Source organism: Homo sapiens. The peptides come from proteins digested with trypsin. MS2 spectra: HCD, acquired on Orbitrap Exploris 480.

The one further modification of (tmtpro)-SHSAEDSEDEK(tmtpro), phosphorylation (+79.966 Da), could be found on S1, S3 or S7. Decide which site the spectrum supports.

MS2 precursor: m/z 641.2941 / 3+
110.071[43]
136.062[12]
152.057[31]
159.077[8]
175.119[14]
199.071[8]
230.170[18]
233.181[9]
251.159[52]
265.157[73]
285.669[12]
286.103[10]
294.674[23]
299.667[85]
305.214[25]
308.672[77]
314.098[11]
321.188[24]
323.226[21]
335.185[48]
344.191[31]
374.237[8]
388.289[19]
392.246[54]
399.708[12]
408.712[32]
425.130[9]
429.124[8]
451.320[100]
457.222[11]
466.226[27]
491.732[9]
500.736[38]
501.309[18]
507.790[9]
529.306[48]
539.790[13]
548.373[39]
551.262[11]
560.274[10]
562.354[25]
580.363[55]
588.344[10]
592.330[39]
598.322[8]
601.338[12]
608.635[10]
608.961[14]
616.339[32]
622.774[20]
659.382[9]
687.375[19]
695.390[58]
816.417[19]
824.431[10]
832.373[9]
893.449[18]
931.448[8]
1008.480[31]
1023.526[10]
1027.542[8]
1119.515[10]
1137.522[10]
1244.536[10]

S7 bears the modification, and the peptide is (tmtpro)-SHSAEDS(ph)EDEK(tmtpro). When tested against b3++ at 308.672, b5++ at 408.712 and b3 at 616.339, the placement at S7 holds and the placement at S3 does not. The fragment evidence, b2++ at 265.157, b3++ at 308.672 and b1 at 392.246, agrees with S7 but not with S1.

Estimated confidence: 99%
Fragment assignments: 451.32 y1, 299.67 b3-H2O++, 308.67 b3++, 265.16 b2++, 695.39 y3, 580.36 y2, 392.25 b1, 335.19 b4-H2O++, 529.31 b2, 110.07 Imm-H, 500.74 b7-H3PO4++, 616.34 b3, 408.71 b5++, 344.19 b4++, 1008.48 y6-H3PO4, 466.23 b6++, 562.35 y2-H2O, 305.21 tag ion, 622.77 b9-H3PO4++, 687.38 b4, 816.42 b5, 893.45 y5-H3PO4, 501.31 a2, 399.71 b5-H2O++, 457.22 b6-H2O++, 824.43 y4, 608.64 prec-H3PO4+++, 1137.52 y7-H3PO4, 588.34 a3, 1244.54 b9-H3PO4, 659.38 a4, 159.08 int SA, 598.32 b3-H2O, 931.45 b6